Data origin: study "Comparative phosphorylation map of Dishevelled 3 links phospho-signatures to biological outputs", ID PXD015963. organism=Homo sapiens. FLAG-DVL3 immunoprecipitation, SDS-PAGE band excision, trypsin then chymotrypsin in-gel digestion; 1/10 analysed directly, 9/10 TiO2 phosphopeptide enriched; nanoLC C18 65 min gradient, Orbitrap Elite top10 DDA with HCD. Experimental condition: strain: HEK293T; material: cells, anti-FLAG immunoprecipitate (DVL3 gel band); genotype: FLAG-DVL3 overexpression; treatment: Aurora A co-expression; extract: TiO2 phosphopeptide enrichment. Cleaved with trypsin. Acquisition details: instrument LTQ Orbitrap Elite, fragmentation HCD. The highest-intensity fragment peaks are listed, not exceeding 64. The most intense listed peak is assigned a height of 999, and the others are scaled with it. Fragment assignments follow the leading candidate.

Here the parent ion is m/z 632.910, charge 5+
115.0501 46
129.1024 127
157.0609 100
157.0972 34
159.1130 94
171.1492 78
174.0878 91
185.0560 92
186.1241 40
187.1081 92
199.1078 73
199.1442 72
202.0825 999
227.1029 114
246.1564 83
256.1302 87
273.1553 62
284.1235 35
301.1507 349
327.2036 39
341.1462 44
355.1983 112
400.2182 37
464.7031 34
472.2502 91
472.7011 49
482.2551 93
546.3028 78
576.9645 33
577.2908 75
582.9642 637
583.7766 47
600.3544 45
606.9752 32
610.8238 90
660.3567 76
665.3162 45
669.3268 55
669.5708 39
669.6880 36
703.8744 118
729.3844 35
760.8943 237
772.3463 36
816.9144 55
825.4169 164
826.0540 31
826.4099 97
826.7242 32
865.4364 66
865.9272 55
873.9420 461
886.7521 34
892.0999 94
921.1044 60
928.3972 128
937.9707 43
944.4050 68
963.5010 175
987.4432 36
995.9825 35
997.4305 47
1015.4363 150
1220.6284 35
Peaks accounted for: internal VS-CO at 159.1130; internal VV-CO at 171.1492; a2 at 174.0878; b2-NH3 at 185.0560; internal VS at 187.1081; internal PT at 199.1078; internal VV at 199.1442; b2 at 202.0825; internal PE at 227.1029; y2 at 246.1564; a3 at 273.1553; b3-NH3 at 284.1235; b3 at 301.1507; internal PTK at 327.2036; internal PEN at 341.1462; internal EKP at 355.1983; b4 at 400.2182; y4 at 472.2502; y8^2 at 482.2551; y9^2 at 546.3028; y15^3 at 582.9642; y10^2 at 610.8238; y11^2 at 660.3567; y12^2 at 703.8744; y6 at 729.3844; y13^2 at 760.8943; y14^2 at 825.4169; y22^3 at 826.0540; y15-NH3^2 at 865.4364; y15^2 at 873.9420; y24^3 at 892.0999; y25^3 at 921.1044; y17^2 at 937.9707; y8 at 963.5010; y10 at 1220.6284
Sequence: SNVVSPTKNEDN(deam)GAPENSVEKPHEKPEAR, 70%; SNVVSPTKN(deam)EDNGAPENSVEKPHEKPEAR, 15%
Positional isomers that this scan does not fully resolve.
Protein: La-related protein 4 (LARP4, Q71RC2); Location: 643-671; Protein's organism: Homo sapiens; Neutral mass: 3159.514 Da